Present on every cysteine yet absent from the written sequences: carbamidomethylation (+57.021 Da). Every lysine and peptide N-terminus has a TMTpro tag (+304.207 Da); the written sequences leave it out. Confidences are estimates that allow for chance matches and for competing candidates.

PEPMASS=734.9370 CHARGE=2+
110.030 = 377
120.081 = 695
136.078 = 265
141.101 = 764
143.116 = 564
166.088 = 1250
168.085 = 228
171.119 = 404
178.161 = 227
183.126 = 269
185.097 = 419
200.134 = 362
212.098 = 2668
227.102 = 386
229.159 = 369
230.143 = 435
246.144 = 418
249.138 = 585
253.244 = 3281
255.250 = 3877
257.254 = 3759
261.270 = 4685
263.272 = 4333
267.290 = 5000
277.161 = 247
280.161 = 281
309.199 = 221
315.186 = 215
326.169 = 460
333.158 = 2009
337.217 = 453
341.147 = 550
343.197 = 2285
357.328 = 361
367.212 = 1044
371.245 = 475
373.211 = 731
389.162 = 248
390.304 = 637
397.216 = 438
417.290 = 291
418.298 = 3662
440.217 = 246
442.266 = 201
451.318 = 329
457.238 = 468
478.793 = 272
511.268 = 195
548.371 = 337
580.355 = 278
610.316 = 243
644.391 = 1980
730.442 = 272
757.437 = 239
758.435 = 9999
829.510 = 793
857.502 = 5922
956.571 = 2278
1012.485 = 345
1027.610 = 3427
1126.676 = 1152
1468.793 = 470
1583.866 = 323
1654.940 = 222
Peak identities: 227.102 = int PE, 246.144 = y2, 326.169 = y3-17, 341.147 = int PEN, 343.197 = y3, 390.304 = a1, 418.298 = b1, 442.266 = y4, 610.316 = int PENVVA, 644.391 = b3, 730.442 = a4, 758.435 = b4, 829.510 = a5, 857.502 = b5, 956.571 = b6, 1027.610 = b7, 1126.676 = b8
Proposed peptide: LPENVVAVPNL
Estimated confidence: secure
Modified residues: only the fixed ones
Molecular formula: C61[13C]7H114N14[15N]2O19
Theoretical neutral mass: 1467.8622 Da
Explained intensity: 43%
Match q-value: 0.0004
Neutral mass: 1467.859 Da
Peptide ends: one end was not made by the enzyme
Stretches of unproven order: P2-E3, N10-L11

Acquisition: The analysed material came from Cricetulus griseus. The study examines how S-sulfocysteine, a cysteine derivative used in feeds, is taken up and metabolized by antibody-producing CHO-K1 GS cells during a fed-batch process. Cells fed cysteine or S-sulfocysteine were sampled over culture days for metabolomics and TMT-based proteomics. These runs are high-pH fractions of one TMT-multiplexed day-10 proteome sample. Conditions of this sample: run type: fraction series; strain: CHO-K1 GS; material: cells; extract: tryptic peptides, high pH reversed-phase fraction; fraction: fraction 3. Proteins were subjected to digestion with trypsin. Instrument: timsTOF Pro.